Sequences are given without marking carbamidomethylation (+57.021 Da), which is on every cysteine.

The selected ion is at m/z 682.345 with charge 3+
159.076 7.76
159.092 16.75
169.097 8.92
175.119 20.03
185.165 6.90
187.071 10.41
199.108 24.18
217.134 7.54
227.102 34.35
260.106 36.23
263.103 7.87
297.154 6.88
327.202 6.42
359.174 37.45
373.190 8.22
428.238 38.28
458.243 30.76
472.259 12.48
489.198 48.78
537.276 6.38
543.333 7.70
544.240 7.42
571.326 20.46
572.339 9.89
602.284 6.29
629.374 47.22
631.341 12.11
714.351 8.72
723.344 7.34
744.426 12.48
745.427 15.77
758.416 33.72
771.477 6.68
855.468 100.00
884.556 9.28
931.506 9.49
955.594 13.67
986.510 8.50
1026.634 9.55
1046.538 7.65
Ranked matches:
* MQVVIPEFDMPEGGLNIR | very strong
Chemical formula: C90H145N23O27S2 | Bond coverage: 9 of 17 | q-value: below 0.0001 | Protein match: Pyruvate ferredoxin/flavodoxin oxidoreductase family protein (SPO1873, Q5LS95) | Taxon: Ruegeria pomeroyi | Observed mass: 2044.013 Da
Peak identities:
175.119  y1+
629.374  y6+
758.416  y7+
855.468  y8+
428.238  y8++
986.510  y9+
260.106  b2+
359.174  b3+
458.243  b4+
571.326  b5+
543.333  a5+
159.076  int EG-CO
187.071  int EG
199.108  int PE-CO
227.102  int PE
263.103  int FD
327.202  int QVV
489.198  int PEFD

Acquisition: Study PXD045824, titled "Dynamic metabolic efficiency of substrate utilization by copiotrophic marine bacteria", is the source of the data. The study's record names Alteromonas macleodii and Ruegeria pomeroyi DSS-3. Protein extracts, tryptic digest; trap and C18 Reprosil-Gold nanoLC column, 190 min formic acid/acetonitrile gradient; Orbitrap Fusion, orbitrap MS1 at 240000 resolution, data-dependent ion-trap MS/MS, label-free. The sample: strain: DSS-3; material: cells; medium: acetate. Proteins were cut into peptides with trypsin. Instrument = Orbitrap Fusion.